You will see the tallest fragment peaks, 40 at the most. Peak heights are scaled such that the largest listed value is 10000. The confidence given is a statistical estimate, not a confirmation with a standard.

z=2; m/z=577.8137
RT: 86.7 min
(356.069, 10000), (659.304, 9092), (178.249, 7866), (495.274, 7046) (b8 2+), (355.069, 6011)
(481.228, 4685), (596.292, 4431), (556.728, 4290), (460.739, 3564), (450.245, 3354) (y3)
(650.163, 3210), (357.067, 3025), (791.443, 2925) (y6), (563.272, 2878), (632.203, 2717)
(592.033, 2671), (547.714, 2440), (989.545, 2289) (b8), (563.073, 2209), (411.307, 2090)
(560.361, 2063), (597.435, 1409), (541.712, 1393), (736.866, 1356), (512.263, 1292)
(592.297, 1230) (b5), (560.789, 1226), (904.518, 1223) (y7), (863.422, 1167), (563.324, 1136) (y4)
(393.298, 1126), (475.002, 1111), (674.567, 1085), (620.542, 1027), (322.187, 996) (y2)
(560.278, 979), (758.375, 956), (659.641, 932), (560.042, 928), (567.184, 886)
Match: SYIDLLQRF - 99%
Calculated monoisotopic mass: 1153.6132 Da
Precursor mass error: -0.3 ppm
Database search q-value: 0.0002
Protein: GATOR2 complex protein WDR24 (WDR24, Q96S15)
Species: Homo sapiens
Neutral mass: 1153.613 Da

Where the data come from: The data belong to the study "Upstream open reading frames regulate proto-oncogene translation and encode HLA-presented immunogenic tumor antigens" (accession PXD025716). Sample species: Homo sapiens. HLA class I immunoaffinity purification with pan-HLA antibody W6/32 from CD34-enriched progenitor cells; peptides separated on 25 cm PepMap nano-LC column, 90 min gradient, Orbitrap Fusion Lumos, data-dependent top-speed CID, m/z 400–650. Recorded for this sample: material: CD34-enriched hematopoietic progenitor cells from mobilized blood; clinical group: benign (no hematological malignancy); extract: HLA class I peptides (W6/32 immunoaffinity); method: nano-LC-MS/MS, Orbitrap Fusion Lumos, CID, positive. Prep note: protease digestion skipped. Fragmentation technique: CID.